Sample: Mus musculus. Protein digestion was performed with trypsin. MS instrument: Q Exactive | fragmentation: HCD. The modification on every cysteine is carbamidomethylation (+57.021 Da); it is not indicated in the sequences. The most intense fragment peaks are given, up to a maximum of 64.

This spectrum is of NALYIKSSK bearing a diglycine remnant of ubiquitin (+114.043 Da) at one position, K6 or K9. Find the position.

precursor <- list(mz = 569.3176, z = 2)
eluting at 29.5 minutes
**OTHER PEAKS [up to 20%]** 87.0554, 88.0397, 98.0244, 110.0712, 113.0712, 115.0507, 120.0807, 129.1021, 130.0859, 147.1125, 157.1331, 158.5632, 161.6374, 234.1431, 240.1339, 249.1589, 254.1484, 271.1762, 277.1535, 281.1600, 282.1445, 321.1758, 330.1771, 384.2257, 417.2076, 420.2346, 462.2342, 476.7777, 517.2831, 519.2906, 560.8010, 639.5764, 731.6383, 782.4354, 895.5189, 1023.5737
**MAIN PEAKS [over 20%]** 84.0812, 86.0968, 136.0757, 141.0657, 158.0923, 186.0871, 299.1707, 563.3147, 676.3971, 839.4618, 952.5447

Result: site K6, NALYIK[GG]SSK. The ion evidence from y1 at 147.1125, y2 at 234.1431 and y3 at 321.1758 matches a modified K6 and not a modification on K9.

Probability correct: 0.99
Peak annotations:
839.4618: y6
186.0871: b2
158.0923: a2
86.0968: imm. L/I
299.1707: b3
952.5447: y7
676.3971: y5
563.3147: y4
84.0812: imm. K-NH3
136.0757: imm. Y
321.1758: y3
249.1589: LY-CO internal
87.0554: a1
277.1535: LY internal
271.1762: a3
282.1445: b3-NH3
281.1600: b3-H2O
476.7777: y7++
147.1125: y1
330.1771: K[GG]S internal
420.2346: y6++
1023.5737: y8
417.2076: K[GG]SS internal
234.1431: y2
462.2342: b4
519.2906: YIK[GG] internal
129.1021: y1-H2O
560.8010: precursor-NH3++
130.0859: y1-NH3